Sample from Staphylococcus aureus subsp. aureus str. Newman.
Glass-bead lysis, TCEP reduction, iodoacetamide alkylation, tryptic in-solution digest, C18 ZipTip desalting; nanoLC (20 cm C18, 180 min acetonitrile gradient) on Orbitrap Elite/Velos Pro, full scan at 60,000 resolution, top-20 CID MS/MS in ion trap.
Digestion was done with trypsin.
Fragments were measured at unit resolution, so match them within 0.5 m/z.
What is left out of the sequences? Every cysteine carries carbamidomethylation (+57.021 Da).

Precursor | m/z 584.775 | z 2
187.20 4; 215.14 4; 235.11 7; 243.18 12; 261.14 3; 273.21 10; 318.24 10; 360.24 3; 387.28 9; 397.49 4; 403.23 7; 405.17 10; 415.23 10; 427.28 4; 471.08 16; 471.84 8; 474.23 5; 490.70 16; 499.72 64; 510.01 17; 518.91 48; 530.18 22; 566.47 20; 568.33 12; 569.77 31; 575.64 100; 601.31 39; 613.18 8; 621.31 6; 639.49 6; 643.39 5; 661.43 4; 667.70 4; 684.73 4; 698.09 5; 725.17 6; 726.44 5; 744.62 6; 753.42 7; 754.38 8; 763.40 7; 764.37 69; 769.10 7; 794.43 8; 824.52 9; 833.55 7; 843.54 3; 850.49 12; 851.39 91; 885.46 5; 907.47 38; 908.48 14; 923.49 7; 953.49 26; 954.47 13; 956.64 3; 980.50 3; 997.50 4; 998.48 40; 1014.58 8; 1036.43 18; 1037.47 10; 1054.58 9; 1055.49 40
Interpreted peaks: 415.23 [y3 +MEK[+8.0142]]; 530.18 [y4 +D]; 601.31 [y5 +A]; 764.37 [y6 +Y]; 851.39 [y7 +S]; 998.48 [y8 +F]; 499.72 [y8++]; 1055.49 [y9 +G]; 318.24 [b3 +LGF]; 405.17 [b4 +S]; 568.33 [b5 +Y]; 639.49 [b6 +A]; 754.38 [b7 +D]; 885.46 [b8 +M]; 1014.58 [b9 +E]; 980.50 [y8-H2O]; 490.70 [y8-H2O++]; 387.28 [b4-H2O]; 621.31 [b6-H2O]; 726.44 [a7]; 575.64 [p-H2O++]
Interpretation: LGFSYADMEK[+8.0142] (99%)
Theoretical neutral mass: 1167.5362 Da
Intensity explained: 56%
Bond coverage: 9 of 9
Protein match: 4-hydroxybenzoyl-CoA thioesterase (NWMN_1264, A0A0H3KG99)
Residues: 41-50
Precursor neutral mass: 1167.535 Da
Residues whose order the peaks leave open: none